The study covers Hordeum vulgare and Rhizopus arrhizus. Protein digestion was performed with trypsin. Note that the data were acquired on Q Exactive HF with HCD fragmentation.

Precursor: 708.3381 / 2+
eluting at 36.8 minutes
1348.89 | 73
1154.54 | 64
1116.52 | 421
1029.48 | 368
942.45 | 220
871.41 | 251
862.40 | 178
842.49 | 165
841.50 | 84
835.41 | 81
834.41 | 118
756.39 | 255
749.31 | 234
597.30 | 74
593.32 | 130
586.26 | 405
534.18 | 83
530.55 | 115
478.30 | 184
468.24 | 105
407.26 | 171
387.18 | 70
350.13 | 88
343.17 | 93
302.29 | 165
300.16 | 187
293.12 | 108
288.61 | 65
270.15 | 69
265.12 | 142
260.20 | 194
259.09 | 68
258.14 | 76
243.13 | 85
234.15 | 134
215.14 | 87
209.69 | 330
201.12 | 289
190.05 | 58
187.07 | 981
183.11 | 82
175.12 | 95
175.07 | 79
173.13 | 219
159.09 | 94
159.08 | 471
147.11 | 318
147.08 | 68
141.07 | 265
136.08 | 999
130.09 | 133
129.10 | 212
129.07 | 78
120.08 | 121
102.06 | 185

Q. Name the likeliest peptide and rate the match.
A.
* GELSSADYDAFIK - high

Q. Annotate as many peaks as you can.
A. 147.11 = y1; 260.20 = y2; 407.26 = y3; 478.30 = y4; 593.32 = y5; 756.39 = y6; 871.41 = y7; 942.45 = y8; 1029.48 = y9; 1116.52 = y10; 187.07 = b2; 300.16 = b3; 387.18 = b4; 129.10 = y1-18; 130.09 = y1-17; 159.08 = a2; 173.13 = int(LS-28); 183.11 = int(LS-18); 201.12 = int(LS); 215.14 = int(EL-28); 243.13 = int(EL); 350.13 = int(ADY); 102.06 = Imm-E; 120.08 = Imm-F; 136.08 = Imm-Y

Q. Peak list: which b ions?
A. b2, b3 and b4.

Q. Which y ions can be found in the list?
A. y1, y2, y3, y4, y5, y6, y7, y8, y9 and y10.